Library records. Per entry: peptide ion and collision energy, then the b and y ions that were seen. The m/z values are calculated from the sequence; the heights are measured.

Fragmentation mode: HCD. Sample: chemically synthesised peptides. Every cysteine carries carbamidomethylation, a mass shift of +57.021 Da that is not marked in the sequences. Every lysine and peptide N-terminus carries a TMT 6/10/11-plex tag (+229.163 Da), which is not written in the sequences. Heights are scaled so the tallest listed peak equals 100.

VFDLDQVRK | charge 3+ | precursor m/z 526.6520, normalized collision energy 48
266.69 2 y_2 2+
316.23 3 y_3 2+
329.24 48 b_1
376.28 57 y_1
380.26 36 y_4 2+
437.77 2 y_5 2+
476.31 21 b_2
494.31 20 y_6 2+
532.38 2 y_2
551.82 4 y_7 2+
591.33 100 b_3
625.36 6 y_8 2+
704.42 12 b_4
759.50 4 y_4
819.45 29 b_5
874.53 2 y_5
947.50 5 b_6
987.61 2 y_6
1102.64 2 y_7
1249.71 3 y_8

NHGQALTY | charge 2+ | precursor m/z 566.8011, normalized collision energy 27
182.08 4 y_1
283.13 20 y_2
333.68 33 b_4 2+
344.21 2 b_1
369.20 100 b_5 2+
396.21 2 y_3
425.74 30 b_6 2+
476.26 22 b_7 2+
481.27 6 b_2
538.29 6 b_3
666.35 11 b_4
737.39 19 b_5
850.47 20 b_6

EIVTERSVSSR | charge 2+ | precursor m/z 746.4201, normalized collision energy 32
175.12 84 y_1
359.21 69 b_1
448.25 8 y_4
461.24 7 y_8 2+
472.30 33 b_2
535.28 30 y_5
567.32 100 y_10 2+
571.37 33 b_3
615.85 9 b_9 2+
659.36 49 b_10 2+
672.41 19 b_4
691.38 39 y_6
801.46 59 b_5
820.43 8 y_7
921.47 13 y_8
1020.54 16 y_9
1133.63 25 y_10

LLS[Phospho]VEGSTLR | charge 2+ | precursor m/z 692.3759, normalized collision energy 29
175.12 93 y_1
288.20 14 y_2
343.25 100 b_1
389.25 11 y_3
456.34 58 b_2
476.28 10 y_4
533.30 95 y_5
623.34 5 b_3
662.35 36 y_6
761.42 65 y_7
851.45 20 b_5
908.47 9 b_6
928.41 10 y_8
1209.63 4 b_9

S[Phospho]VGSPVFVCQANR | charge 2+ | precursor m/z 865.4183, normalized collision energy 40
175.12 100 y_1
289.16 15 y_2
360.20 23 y_3
397.17 56 b_1
488.26 34 y_4
496.24 3 b_2
640.29 8 b_4
648.29 34 y_5
747.36 24 y_6
836.41 19 b_6
894.43 45 y_7
983.48 7 b_7
993.49 12 y_8
1090.55 75 y_9
1177.58 15 y_10
1234.60 44 y_11
1333.67 23 y_12

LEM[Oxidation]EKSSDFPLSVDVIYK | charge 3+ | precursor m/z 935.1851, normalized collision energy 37
343.25 24 b_1
376.28 72 y_1
472.30 26 b_2
539.34 100 y_2
553.32 2 b_5 2+
583.36 2 y_8 2+
596.84 4 b_6 2+
640.35 4 b_7 2+
652.42 62 y_3
697.87 78 b_8 2+
748.37 4 b_4
751.49 46 y_4
771.40 20 b_9 2+
819.93 8 b_10 2+
866.52 42 y_5
876.47 8 b_11 2+
919.98 6 b_12 2+
965.59 14 y_6
1027.03 16 b_14 2+
1028.59 4 y_14 2+
1052.62 24 y_7
1076.57 4 b_15 2+
1165.70 6 y_8
1262.76 16 y_9
1394.72 4 b_8
1409.82 12 y_10

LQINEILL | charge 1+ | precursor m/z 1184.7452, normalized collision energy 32
343.25 28 b_1
471.31 65 b_2
584.40 31 b_3
698.44 28 b_4
827.48 100 b_5
940.57 65 b_6
1053.65 32 b_7

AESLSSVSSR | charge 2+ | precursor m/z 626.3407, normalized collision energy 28
175.12 100 y_1
301.21 81 b_1
349.18 19 y_3
430.25 96 b_2
448.25 14 y_4
517.28 36 b_3
622.32 42 y_6
630.37 38 b_4
717.40 22 b_5
804.43 43 b_6
822.43 68 y_8
903.50 62 b_7
951.47 59 y_9
990.53 52 b_8
1077.56 46 b_9

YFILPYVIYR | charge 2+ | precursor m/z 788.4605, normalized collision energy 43
175.12 65 y_1
338.18 16 y_2
393.23 79 b_1
451.27 10 y_3
540.30 96 b_2
550.33 7 y_4
653.39 87 b_3
713.40 5 y_5
766.47 100 b_4
810.45 37 y_6
863.52 3 b_5
923.53 18 y_7
1026.59 19 b_6
1036.62 10 y_8
1125.65 3 b_7
1183.69 18 y_9

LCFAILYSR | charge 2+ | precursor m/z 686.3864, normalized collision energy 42
175.12 70 y_1
262.15 13 y_2
343.25 35 b_1
425.21 13 y_3
503.28 38 b_2
538.30 17 y_4
650.35 44 b_3
721.39 100 b_4
834.47 63 b_5
869.49 11 y_7
947.56 20 b_6
1029.52 30 y_8

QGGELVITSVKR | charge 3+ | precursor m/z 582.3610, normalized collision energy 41
175.12 56 y_1
358.23 24 b_1
359.74 5 y_4 2+
410.27 5 y_5 2+
415.25 8 b_2
466.81 4 y_6 2+
472.27 13 b_3
516.34 5 y_7 2+
532.38 4 y_2
572.88 6 y_8 2+
601.31 100 b_4
631.45 4 y_3
694.43 20 y_11 2+
714.40 89 b_5
718.48 9 y_4
813.47 46 b_6
819.52 29 y_5
926.55 9 b_7
932.61 29 y_6
1031.68 11 y_7
1144.76 5 y_8
1387.85 9 y_11

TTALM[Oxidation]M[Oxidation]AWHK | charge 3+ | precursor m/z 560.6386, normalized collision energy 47
257.17 47 y_2 2+
331.22 12 b_1
350.21 7 y_3 2+
376.28 100 y_1
385.73 2 y_4 2+
432.27 25 b_2
503.30 90 b_3
513.33 64 y_2
616.39 67 b_4
699.41 33 y_3
763.42 8 b_5
770.45 4 y_4
917.49 2 y_5